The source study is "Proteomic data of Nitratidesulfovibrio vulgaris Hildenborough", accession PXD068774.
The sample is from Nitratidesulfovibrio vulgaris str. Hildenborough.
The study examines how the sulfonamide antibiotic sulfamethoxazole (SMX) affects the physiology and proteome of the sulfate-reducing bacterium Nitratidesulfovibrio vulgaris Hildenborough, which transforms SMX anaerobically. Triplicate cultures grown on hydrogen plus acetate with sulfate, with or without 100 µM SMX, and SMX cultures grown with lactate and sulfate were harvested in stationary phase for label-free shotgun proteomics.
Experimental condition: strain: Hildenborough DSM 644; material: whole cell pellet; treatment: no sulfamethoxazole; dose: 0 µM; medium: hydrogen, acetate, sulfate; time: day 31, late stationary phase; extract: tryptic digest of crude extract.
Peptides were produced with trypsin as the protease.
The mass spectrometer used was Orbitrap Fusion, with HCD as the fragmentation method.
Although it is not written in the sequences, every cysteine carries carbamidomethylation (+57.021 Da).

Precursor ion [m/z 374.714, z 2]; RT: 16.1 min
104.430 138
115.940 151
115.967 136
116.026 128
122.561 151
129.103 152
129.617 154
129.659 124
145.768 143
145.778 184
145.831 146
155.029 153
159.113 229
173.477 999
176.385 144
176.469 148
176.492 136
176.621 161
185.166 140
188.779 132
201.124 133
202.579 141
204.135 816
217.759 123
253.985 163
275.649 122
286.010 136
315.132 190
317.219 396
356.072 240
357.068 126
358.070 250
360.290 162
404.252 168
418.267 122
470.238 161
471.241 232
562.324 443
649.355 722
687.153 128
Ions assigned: y1-H2O = 129.103 | a2 = 159.113 | y2 = 204.135 | y3 = 317.219 | y4 = 404.252 | y6 = 562.324 | y7 = 649.355
Likeliest peptide: VSGTSIGK
Est. probability: 99%
Elemental formula: C31H57N9O12; Calculated mass: 747.4127 Da; Explained intensity: 33%; Bonds covered: 5 of 7; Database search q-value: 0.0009; Species: Nitratidesulfovibrio vulgaris; Observed mass: 747.413 Da